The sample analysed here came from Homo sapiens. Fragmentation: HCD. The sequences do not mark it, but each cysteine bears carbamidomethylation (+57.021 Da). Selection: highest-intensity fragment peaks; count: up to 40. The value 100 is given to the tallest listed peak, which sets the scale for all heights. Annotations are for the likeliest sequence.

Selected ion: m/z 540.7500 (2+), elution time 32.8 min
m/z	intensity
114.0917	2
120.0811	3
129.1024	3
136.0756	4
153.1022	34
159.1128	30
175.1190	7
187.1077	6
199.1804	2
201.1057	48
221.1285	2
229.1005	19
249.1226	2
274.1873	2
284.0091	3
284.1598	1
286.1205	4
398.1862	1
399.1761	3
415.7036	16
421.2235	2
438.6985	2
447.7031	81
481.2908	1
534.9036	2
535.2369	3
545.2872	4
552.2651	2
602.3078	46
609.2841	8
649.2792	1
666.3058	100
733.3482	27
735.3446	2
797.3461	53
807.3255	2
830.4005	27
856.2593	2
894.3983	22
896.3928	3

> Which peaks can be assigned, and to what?
175.1190  y1+
274.1873  y2+
421.2235  y3+
552.2651  y4+
609.2841  y5+
666.3058  y6+
797.3461  y7+
399.1761  y7++
894.3983  y8+
447.7031  y8++
187.1077  b2+
284.1598  b3+
807.3255  b8+
535.2369  y4-NH3+
545.2872  y5-CH4SO+
602.3078  y6-CH4SO+
649.2792  y6-NH3+
733.3482  y7-CH4SO+
830.4005  y8-CH4SO+
415.7036  y8-CH4SO++
159.1128  a2+
201.1057  internal PM-CO
229.1005  internal PM
286.1205  internal PMG

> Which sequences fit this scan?
SVPMGGMM(ox)VR
Confidence in the match: 85%
Lower-ranked matches: none of these (15%)

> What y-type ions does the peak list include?
y1, y2, y3, y4, y5, y6, y7 and y8.

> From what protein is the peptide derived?
Proteasome subunit beta type-6 (PSMB6, P28072), residues 147 to 156.

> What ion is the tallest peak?
m/z 666.3058 is due to y6+, that is, the last 6 residues (GGMMVR), charge 1+.

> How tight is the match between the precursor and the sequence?
That is an error of -6.6 ppm, since the calculated m/z is 540.7536.